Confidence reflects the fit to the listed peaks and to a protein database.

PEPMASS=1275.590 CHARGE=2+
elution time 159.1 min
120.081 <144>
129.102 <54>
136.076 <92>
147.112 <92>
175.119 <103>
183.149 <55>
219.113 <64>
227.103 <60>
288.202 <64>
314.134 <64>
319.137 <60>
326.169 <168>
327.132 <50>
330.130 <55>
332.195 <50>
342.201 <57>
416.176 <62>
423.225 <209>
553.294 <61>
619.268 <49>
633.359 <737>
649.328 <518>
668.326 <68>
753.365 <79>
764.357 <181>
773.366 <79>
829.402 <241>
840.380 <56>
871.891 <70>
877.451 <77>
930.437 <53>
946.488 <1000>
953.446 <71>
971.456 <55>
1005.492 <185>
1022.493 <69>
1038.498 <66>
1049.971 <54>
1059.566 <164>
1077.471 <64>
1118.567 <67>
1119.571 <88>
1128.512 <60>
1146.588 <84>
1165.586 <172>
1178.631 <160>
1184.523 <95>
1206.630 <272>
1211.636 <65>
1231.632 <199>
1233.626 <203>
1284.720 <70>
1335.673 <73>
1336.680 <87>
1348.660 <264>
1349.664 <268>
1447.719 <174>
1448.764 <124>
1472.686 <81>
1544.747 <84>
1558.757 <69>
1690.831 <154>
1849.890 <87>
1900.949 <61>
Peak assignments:
Imm-F 120.081
y(1)-H2O 129.102
y(1) 147.112
EP internal 227.103
PSE internal 314.134
PLD internal 326.169
y(3) 423.225
PLDQV internal 553.294
y(5) 633.359
PLDQVD internal 668.326
y(8) 946.488
y(9) 1059.566
y(10) 1146.588
b(12)-NH3 1184.523
y(11) 1233.626
y(12) 1348.660
y(12) iso1 1349.664
y(13) 1447.719
y(14)-NH3 1558.757
y(15) 1690.831
y(17) 1900.949
Proposed peptide: ENSSGSSPLDQVDSSLPSEPIFEK picked at isotope +1 (toss-up, 60%); EN[+0.9840]SSGSSPLDQVDSSLPSEPIFEK (long shot, 30%)
Either deamidation, or the instrument picked a heavier isotope.
From protein: E3 ubiquitin-protein ligase Praja-2 (PJA2, O43164); Position in protein: 74-97; Organism: Homo sapiens

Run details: Organism(s): Homo sapiens. Sample conditions: run type: fraction series; strain: HEK293; material: cells; dose: 250 µg peptide; fraction: 01. Enzymatic digestion was performed using trypsin. Fragmentation by HCD.